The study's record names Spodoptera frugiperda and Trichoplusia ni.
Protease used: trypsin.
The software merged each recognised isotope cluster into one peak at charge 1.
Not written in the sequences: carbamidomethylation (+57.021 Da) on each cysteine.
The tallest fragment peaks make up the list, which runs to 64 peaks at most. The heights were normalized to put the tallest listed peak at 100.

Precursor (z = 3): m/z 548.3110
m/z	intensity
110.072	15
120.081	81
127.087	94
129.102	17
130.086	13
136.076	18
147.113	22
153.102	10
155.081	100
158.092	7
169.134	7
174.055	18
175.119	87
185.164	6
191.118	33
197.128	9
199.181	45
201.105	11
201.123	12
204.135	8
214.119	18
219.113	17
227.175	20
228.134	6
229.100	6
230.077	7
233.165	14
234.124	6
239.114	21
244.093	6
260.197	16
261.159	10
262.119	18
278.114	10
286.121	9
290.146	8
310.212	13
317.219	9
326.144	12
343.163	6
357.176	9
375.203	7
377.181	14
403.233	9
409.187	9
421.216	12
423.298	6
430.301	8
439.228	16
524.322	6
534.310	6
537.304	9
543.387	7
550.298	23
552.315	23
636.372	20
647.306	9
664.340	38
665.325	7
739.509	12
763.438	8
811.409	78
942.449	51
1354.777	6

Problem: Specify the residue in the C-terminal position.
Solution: K, that is, lysine.

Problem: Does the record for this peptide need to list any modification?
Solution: No, none to report.

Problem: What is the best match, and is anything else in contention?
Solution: {"THSLLLNDIVNYIK": "99%"}

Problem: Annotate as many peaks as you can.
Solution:
mz,ion
110.072,immonium H
129.102,y1-H2O
130.086,y1-NH3
136.076,immonium Y
147.113,y1
239.114,b2
260.197,y2
326.144,b3
421.216,b4-H2O
439.228,b4
524.322,a5
537.304,y4
552.315,b5
636.372,y5

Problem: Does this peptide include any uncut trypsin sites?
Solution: Missed cleavages: none.

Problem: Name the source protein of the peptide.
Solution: Origin recognition complex subunit 3 (LOC118261996, A0A9R0CTN0, Spodoptera frugiperda), residues 64 to 77 (not unique: other genes encoding it, 1).

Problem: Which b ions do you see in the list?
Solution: b2, b3, b4 and b5.